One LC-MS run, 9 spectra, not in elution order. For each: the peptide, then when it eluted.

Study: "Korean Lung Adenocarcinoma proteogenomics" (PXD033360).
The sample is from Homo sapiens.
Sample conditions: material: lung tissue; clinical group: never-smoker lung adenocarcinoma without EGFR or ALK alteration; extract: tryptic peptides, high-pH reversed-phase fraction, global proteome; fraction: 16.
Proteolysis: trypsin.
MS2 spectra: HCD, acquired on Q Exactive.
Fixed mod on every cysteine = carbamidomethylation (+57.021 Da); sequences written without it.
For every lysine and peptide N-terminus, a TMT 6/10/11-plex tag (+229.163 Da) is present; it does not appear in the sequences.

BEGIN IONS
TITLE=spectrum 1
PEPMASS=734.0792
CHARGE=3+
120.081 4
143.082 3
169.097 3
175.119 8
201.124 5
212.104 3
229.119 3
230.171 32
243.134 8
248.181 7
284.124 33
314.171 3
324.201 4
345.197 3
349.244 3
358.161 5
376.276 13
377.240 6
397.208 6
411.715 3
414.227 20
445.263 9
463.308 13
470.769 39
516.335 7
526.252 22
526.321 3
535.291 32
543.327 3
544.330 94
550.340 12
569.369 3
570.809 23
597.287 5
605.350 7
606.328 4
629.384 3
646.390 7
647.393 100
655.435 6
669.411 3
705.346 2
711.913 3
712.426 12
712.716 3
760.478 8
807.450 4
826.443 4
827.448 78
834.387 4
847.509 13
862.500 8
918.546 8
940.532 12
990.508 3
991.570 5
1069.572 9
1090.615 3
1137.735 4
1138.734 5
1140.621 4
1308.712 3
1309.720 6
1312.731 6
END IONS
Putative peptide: GGTVPADLEAAAASLPSSK, 99%
Peak identities:
y4 647.39
b4 544.33
b7 827.45
internal-PAD 284.12
cleaved tag 230.17
internal-PADLE 526.25
y1 376.28
y2 463.31
y6 847.51
b6 712.43
b8 940.53
y3 550.34
b9 1069.57
b3 445.26
y7 918.55
internal-LE 243.13
y5 760.48
a4 516.34
internal-PADL 397.21
internal-DLE 358.16
internal-PADLEA 597.29
internal-TV 201.12
b10 1140.62
y4++ 324.20
internal-LEA 314.17
internal-DL 229.12
y4-H2O 629.38
b4-H2O 526.32
internal-AA 143.08
internal-PA 169.10
Looks chimeric with: FIDTTLAITSR [z=2] - y1 175.12, b3 605.35, b5 807.45, y8 862.50, b7 991.57, y10 1090.62
tR = 159.7 min

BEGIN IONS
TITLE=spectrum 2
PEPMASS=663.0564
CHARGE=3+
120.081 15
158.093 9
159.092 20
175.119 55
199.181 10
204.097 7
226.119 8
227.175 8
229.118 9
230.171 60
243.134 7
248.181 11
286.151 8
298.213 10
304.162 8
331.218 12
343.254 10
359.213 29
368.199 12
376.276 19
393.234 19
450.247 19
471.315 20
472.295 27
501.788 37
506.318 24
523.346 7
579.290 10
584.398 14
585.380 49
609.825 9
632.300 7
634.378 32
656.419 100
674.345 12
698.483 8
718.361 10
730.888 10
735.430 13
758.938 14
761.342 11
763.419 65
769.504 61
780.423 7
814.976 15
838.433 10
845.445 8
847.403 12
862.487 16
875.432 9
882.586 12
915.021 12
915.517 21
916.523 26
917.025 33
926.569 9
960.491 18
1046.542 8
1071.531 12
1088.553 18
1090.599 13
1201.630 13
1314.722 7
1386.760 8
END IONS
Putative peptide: ELLALIQLEREFQR, 99%
Peak identities:
b4 656.42
b5 769.50
cleaved tag 230.17
y1 175.12
b3 585.38
b1 359.21
b2 472.30
y3 450.25
y7-NH3 960.49
y8-NH3 1088.55
y13++ 814.98
immonium F 120.08
y9-NH3 1201.63
a1 331.22
y5++ 368.20
b6 882.59
y6-NH3 847.40
y4 579.29
y5-NH3 718.36
internal-LL-CO 199.18
internal-LLA 298.21
y1-NH3 158.09
internal-LL 227.18
y2-NH3 286.15
internal-LE 243.13
y10-NH3 1314.72
tR = 172.7 min

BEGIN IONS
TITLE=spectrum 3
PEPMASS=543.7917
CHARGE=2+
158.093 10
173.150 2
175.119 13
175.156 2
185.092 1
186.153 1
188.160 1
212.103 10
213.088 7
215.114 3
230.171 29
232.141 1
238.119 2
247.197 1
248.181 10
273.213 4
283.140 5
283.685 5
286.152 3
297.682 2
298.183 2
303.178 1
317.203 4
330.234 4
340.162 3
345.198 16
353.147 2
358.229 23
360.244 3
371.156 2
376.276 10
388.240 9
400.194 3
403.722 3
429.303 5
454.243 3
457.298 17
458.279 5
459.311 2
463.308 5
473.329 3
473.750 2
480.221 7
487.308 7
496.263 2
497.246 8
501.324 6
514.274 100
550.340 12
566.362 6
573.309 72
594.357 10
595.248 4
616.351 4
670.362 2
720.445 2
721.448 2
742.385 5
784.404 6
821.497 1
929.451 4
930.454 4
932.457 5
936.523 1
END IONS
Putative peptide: DLDPNAGR, 99%
Peak identities:
y5 514.27
b3 573.31
cleaved tag 230.17
b1 345.20
y1 175.12
y1-NH3 158.09
internal-PN 212.10
y5-NH3 497.25
internal-DP 213.09
b5 784.40
internal-PNA 283.14
b2 458.28
y7 742.39
a1 317.20
y3-NH3 286.15
y4-NH3 400.19
internal-PNAG 340.16
y2-NH3 215.11
b4 670.36
internal-DP-CO 185.09
y2 232.14
y3 303.18
tR = 93.1 min

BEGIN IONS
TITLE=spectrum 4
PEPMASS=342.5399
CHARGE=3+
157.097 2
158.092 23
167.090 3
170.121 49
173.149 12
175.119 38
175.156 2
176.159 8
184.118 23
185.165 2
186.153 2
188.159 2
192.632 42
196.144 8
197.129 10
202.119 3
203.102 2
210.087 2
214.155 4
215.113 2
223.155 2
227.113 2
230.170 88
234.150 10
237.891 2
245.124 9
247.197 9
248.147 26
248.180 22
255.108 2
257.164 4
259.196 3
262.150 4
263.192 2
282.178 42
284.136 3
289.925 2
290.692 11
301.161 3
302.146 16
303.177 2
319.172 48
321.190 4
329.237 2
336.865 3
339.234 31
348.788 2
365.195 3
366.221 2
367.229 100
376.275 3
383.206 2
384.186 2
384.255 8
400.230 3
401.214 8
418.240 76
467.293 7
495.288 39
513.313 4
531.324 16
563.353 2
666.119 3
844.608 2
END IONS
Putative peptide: HQIVGSR, 99%
Peak identities:
b1 367.23
cleaved tag 230.17
y4 418.24
y3 319.17
b2 495.29
y1 175.12
a1 339.23
b2++ 248.15
b1++ 184.12
y1-NH3 158.09
y5 531.32
y3-NH3 302.15
y2-NH3 245.12
y4-NH3 401.21
a2 467.29
y2 262.15
y5-H2O 513.31
y5-H2O++ 257.16
y6-H2O++ 321.19
y4-H2O 400.23
y3-H2O 301.16
prec-NH3+++ 336.87
internal-VG 157.10
tR = 64.0 min

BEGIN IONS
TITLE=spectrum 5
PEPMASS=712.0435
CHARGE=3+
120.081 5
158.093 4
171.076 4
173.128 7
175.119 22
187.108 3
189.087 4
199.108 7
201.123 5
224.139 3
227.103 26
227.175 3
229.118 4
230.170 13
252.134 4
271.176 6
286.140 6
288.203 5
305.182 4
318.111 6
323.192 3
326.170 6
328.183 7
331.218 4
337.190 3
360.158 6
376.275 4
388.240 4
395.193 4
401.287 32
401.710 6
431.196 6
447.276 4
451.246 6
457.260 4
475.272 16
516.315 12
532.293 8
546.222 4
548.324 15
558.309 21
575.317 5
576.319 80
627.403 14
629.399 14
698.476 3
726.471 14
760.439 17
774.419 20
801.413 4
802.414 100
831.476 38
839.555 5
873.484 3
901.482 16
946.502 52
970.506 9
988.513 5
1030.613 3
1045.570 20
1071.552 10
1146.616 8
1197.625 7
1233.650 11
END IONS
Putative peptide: TGSTPEVSTVDAMLDLIR, 99%
Peak identities:
b6 802.41
b4 576.32
y8 946.50
y7 831.48
y3 401.29
internal-PE 227.10
y1 175.12
b4-H2O 558.31
y9 1045.57
a6 774.42
y6 760.44
b7 901.48
b3 475.27
a4 548.32
y5 629.40
cleaved tag 230.17
y4 516.32
y11 1233.65
b9-H2O 1071.55
b8-H2O 970.51
y10 1146.62
internal-TP 199.11
internal-TV-CO 173.13
internal-DAML 431.20
internal-MLD 360.16
internal-STP 286.14
internal-DAM 318.11
y2-NH3 271.18
internal-PEV 326.17
internal-TV 201.12
b8 988.51
y2 288.20
b1 331.22
b2 388.24
internal-ST-H2O 171.08
internal-EV 229.12
b3-H2O 457.26
internal-ST 189.09
y1-NH3 158.09
a3 447.28
internal-VS 187.11
a7 873.48
internal-LI 227.18
tR = 176.8 min

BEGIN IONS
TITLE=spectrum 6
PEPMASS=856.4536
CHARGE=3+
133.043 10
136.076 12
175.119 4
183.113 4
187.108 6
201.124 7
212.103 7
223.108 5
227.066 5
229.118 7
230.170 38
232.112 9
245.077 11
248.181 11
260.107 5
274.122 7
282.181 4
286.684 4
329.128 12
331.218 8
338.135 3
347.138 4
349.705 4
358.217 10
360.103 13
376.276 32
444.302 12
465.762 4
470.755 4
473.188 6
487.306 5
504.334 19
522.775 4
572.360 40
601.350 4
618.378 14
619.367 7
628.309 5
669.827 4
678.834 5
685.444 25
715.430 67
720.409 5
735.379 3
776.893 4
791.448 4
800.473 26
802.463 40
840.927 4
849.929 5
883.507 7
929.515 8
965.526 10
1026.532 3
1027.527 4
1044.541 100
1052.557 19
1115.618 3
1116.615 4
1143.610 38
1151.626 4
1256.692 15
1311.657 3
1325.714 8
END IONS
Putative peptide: TLQLDEDVLCVSYSPNQK, 99%
Peak identities:
b7 1044.54
y4 715.43
b3 572.36
y5 802.46
cleaved tag 230.17
b8 1143.61
y1 376.28
b5 800.47
b4 685.44
y7 1052.56
y2 504.33
b9 1256.69
y3 618.38
internal-DED 360.10
b2 444.30
internal-CVS-H2O 329.13
immonium Y 136.08
internal-DE 245.08
immonium C(cam) 133.04
y6 965.53
y4++ 358.22
internal-CV-CO 232.11
b6 929.52
b1 331.22
internal-PN 212.10
internal-LC 274.12
internal-LD-CO 201.12
internal-LD 229.12
internal-VS 187.11
internal-LDED 473.19
y2-NH3 487.31
internal-CV 260.11
internal-DE-H2O 227.07
y4-NH3++ 349.71
internal-CVS 347.14
a8 13C 1116.62
y8 1151.63
b7-H2O 13C 1027.53
y3-NH3 601.35
a8 1115.62
internal-SYS 338.14
y9 1311.66
b7-H2O 1026.53
tR = 162.9 min

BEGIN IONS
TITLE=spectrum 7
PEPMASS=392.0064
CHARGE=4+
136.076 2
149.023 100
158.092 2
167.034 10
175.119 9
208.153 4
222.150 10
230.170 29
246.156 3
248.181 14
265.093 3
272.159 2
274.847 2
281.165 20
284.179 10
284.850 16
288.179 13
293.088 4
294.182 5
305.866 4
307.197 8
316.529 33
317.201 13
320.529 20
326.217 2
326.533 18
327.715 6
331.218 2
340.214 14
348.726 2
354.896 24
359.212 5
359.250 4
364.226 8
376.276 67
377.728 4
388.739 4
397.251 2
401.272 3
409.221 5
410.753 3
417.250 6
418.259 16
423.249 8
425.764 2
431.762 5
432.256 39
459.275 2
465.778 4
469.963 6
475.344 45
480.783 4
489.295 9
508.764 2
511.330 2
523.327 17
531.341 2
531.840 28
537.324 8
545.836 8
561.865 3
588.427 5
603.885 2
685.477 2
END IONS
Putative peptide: GRPRPSPLVK, 99%
Peak identities:
y1 376.28
y2 475.34
b6-NH3++ 432.26
cleaved tag 230.17
b7+++ 326.53
b4-NH3++ 340.21
b2++ 222.15
b7++ 489.30
b8++ 545.84
b8+++ 364.23
b8-NH3++ 537.32
y3 588.43
b6-H2O++ 431.76
b6+++ 294.18
b7-NH3++ 480.78
b5-NH3++ 388.74
y1-NH3 359.25
y8++ 561.87
b4++ 348.73
b5++ 397.25
y4 685.48
tR = 82.6 min

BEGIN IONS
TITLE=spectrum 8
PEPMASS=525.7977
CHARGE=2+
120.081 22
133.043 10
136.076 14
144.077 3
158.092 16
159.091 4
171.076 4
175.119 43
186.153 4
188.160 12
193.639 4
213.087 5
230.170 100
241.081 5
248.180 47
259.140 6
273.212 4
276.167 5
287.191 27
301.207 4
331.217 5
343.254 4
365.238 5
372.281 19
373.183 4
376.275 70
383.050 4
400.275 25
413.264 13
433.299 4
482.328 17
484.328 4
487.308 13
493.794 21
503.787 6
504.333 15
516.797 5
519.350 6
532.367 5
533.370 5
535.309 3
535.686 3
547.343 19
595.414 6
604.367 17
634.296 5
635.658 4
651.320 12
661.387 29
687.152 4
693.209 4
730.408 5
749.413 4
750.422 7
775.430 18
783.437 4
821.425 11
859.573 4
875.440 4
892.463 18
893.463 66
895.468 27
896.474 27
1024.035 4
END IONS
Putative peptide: GLFGGNTR, 99%
Peak identities:
cleaved tag 230.17
y1 175.12
b5 661.39
b1 287.19
b2 400.28
immonium F 120.08
a2 372.28
b3 547.34
b6 775.43
b4 604.37
y1-NH3 158.09
y6 651.32
y2-NH3 259.14
a3 519.35
prec-H2O++ 516.80
y6-NH3 634.30
y2 276.17
y3-NH3 373.18
tR = 115.0 min

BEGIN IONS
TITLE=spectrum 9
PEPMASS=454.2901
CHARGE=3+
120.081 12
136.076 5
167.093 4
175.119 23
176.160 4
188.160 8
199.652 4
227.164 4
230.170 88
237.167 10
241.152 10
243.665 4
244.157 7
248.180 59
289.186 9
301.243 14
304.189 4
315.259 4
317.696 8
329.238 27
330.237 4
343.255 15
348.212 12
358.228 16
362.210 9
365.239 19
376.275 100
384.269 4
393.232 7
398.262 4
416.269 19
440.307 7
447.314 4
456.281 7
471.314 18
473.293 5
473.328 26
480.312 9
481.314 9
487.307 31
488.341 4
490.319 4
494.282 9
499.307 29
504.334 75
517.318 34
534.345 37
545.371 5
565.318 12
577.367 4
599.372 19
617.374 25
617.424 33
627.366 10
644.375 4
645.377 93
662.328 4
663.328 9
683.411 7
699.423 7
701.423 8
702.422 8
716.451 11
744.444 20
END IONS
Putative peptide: VSTQVLQK, 99%
Peak identities:
y1 376.28
b4 645.38
cleaved tag 230.17
y2 504.33
b3 517.32
y3 617.42
y2-NH3 487.31
b3-H2O 499.31
b1 329.24
b5 744.44
b2 416.27
a1 301.24
a5 716.45
b4-H2O 627.37
y2-NH3++ 244.16
b2-H2O 398.26
tR = 124.0 min